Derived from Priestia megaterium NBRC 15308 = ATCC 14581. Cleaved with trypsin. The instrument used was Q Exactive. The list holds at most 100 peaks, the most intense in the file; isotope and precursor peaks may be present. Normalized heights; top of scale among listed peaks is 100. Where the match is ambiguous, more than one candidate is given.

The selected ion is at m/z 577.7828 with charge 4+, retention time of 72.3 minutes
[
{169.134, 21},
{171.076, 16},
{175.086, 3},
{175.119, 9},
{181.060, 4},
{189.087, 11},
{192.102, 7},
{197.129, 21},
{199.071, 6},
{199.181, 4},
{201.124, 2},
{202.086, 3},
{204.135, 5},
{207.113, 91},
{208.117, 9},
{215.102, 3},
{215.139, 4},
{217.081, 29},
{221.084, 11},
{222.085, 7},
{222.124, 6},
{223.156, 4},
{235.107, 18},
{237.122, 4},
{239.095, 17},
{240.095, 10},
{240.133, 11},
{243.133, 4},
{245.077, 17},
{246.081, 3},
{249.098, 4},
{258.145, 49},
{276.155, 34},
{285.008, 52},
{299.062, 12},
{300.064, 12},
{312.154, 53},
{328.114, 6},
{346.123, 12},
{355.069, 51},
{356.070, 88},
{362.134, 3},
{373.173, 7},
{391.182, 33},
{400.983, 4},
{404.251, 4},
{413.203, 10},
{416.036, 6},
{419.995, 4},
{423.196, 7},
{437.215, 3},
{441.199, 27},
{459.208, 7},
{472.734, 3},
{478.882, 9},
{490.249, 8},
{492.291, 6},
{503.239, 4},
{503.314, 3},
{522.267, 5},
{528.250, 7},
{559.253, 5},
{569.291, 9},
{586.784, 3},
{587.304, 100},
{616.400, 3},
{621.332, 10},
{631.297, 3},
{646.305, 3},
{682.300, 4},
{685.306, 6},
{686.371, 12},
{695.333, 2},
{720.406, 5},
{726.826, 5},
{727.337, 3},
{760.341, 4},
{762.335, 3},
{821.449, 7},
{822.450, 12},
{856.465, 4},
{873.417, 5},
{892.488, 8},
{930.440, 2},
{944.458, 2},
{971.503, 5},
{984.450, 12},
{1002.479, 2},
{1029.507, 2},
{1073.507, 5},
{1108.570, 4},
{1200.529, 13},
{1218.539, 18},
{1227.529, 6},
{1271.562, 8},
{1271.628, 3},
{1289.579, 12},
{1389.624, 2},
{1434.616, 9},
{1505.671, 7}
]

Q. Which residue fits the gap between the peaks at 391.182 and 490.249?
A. The gap is 99.067, which matches valine (V), residue mass 99.068.

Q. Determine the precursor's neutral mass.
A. With 1.00728 as the proton mass, (m/z − 1.00728) × 4 = 2307.102 Da.

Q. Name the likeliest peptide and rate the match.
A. AYTDELEQHLHDAVVPVDEK
Confidence in the match: 99%
Close rivals: -

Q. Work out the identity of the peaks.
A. 207.11 is a2, 208.12 is a2 13C, 235.11 is b2, 258.15 is y2-18, 276.16 is y2, 312.15 is int PVD, 328.11 is int TDE-18, 346.12 is int TDE, 373.17 is y3-18, 391.18 is y3, 423.20 is int HDAV, 437.22 is int LHDA, 441.20 is int PVDE, 459.21 is int TDEL, 490.25 is y4, 503.24 is int HLHD, 569.29 is y5-18, 587.30 is y5, 686.37 is y6, 726.83 is b12(2+), 762.34 is b13(2+), 856.47 is y8, 971.50 is y9, 1108.57 is y10, 1434.62 is b12-18, 1505.67 is b13-18